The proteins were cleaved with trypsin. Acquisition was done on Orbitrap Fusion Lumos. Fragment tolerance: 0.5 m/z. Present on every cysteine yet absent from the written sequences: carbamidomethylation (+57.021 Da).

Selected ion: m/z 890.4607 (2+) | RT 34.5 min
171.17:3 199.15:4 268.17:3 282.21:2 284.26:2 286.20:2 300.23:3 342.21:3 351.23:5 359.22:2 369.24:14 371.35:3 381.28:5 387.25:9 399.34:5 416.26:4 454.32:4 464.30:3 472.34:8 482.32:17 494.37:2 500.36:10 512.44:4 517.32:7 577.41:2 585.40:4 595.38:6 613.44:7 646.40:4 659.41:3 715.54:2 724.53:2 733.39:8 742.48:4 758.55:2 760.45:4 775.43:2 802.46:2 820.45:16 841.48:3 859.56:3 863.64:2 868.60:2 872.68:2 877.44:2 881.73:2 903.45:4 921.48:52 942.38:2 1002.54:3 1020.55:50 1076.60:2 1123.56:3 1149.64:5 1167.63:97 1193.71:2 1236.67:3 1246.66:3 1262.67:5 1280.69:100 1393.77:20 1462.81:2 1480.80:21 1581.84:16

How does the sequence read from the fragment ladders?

With m/z 890.4607 and charge 2+, the precursor has a neutral mass of 1778.907 Da.

From a start of water plus a proton (19.018), the y ions read from the C-terminal end:
y? 416.26: +397.24 = a gap that this step does not resolve
y? 517.32: +101.06 = T
y? 646.40: +129.08 = E
y? 733.39: +86.99 = S
y? 820.45: +87.06 = S
y? 921.48: +101.03 = T
y? 1020.55: +99.07 = V
y? 1167.63: +147.08 = F
y? 1280.69: +113.06 = L/I
y? 1393.77: +113.08 = L/I
y? 1480.80: +87.03 = S
y? 1581.84: +101.04 = T
The whole peptide (MH+) lies 198.07 above the last y ion, matching a gap that could be P + T, or V + V

b ladder from the N-terminus, baseline proton = 1.007:
b2 199.15: +198.14 = a gap that could be P + T, or V + V
b3 300.23: +101.08 = T
b4 387.25: +87.02 = S
b5 500.36: +113.11 = L/I
b6 613.44: +113.08 = L/I
b7 760.45: +147.01 = F
b8 859.56: +99.11 = V

The steps fix <198.14>TSLLFVTSSET<397.24>, where a mass stands for residues that they leave open. Leu and Ile weigh the same, so both are written L.

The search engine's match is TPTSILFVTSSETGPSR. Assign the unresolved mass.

198.14 Da is TP, whose residues add up to 198.100.
397.24 Da is GPSR, whose residues add up to 397.207.
The whole peptide comes to 1778.905 Da, against 1778.907 measured.

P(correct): 0.99
What each peak is: a2 = 171.17, b2 = 199.15, b3-H2O = 282.21, b3 = 300.23, y3-NH3 = 342.21, b4-H2O = 369.24, b4 = 387.25, y4-NH3 = 399.34, y4 = 416.26, a5 = 472.34, b5-H2O = 482.32, b5 = 500.36, y5 = 517.32, a6 = 585.40, b6-H2O = 595.38, b6 = 613.44, y6 = 646.40, y7 = 733.39, b7-H2O = 742.48, b7 = 760.45, y8-H2O = 802.46, y8 = 820.45, b8-H2O = 841.48, b8 = 859.56, y9-H2O = 903.45, y9 = 921.48, y10-H2O = 1002.54, y10 = 1020.55, y11-H2O = 1149.64, y11 = 1167.63, b12-NH3 = 1246.66, y12-H2O = 1262.67, y12 = 1280.69, y13 = 1393.77, y14-H2O = 1462.81, y14 = 1480.80, y15 = 1581.84